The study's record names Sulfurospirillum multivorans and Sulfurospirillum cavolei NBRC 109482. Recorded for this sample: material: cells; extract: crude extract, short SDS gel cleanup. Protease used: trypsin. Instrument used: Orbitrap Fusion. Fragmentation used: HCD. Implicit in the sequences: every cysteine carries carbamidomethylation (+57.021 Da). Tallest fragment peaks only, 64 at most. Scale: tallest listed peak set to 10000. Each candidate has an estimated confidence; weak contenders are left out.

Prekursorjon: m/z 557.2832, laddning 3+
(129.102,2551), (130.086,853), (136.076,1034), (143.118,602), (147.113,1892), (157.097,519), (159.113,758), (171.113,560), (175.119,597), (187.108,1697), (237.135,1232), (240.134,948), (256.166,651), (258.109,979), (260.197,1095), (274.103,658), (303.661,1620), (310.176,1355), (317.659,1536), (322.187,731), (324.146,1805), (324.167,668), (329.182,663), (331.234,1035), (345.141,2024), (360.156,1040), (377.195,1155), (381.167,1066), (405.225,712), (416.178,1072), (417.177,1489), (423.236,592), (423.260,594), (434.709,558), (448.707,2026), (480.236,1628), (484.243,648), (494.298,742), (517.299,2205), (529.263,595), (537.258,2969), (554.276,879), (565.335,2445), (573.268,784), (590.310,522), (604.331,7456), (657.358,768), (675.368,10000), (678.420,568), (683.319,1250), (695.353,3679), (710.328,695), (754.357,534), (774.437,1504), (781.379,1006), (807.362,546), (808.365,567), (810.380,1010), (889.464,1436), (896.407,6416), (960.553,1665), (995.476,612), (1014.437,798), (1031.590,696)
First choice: WHGVGPFDVASGEAIK
Confidence: high, 99%
Modifications: none; Precursor mass error: +1.1 ppm; Share of listed intensity explained: 63%; Bond coverage: 13 of 15; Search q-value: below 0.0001; Source protein: 1-deoxy-D-xylulose-5-phosphate synthase (dxs, A0AA86AJA6); Protein's organism: Sulfurospirillum multivorans; Stretches of unproven order: W1-H2, G12-E13
Peak assignments:
(129.102,2551) y1-18, (130.086,853) y1-17, (136.076,1034) n/a, (143.118,602) internal VA-28, (147.113,1892) y1, (157.097,519) internal GV, (159.113,758) n/a, (171.113,560) internal VA, (175.119,597) n/a, (187.108,1697) n/a, (237.135,1232) n/a, (240.134,948) n/a, (256.166,651) n/a, (258.109,979) internal GEA, (260.197,1095) y2, (274.103,658) internal SGE, (303.661,1620) n/a, (310.176,1355) n/a, (317.659,1536) b6^2, (322.187,731) n/a, (324.146,1805) b2, (324.167,668) n/a, (329.182,663) y7-18^2, (331.234,1035) y3, (345.141,2024) internal ASGE, (360.156,1040) internal PFD, (377.195,1155) n/a, (381.167,1066) b3, (405.225,712) n/a, (416.178,1072) n/a, (417.177,1489) internal GPFD, (423.236,592) n/a, (423.260,594) n/a, (434.709,558) n/a, (448.707,2026) b8^2, (480.236,1628) b4, (484.243,648) n/a, (494.298,742) n/a, (517.299,2205) y5, (529.263,595) n/a, (537.258,2969) b5, (554.276,879) n/a, (565.335,2445) n/a, (573.268,784) n/a, (590.310,522) n/a, (604.331,7456) y6, (657.358,768) y7-18, (675.368,10000) y7, (678.420,568) n/a, (683.319,1250) n/a, (695.353,3679) n/a, (710.328,695) n/a, (754.357,534) n/a, (774.437,1504) y8, (781.379,1006) b7, (807.362,546) n/a, (808.365,567) n/a, (810.380,1010) n/a, (889.464,1436) y9, (896.407,6416) b8, (960.553,1665) n/a, (995.476,612) b9, (1014.437,798) n/a, (1031.590,696) n/a
Probably co-isolated: VHSVMEASVEKAPNAIAALYK, charge 4, m/z 557.80; its peaks: b2 237.135, y2 310.176, b3 324.167, b4 423.236, y3 423.260, y4 494.298, b5 554.276, y5 565.335, y6 678.420, b6 683.319, b7 754.357, y9 960.553, y10 1031.590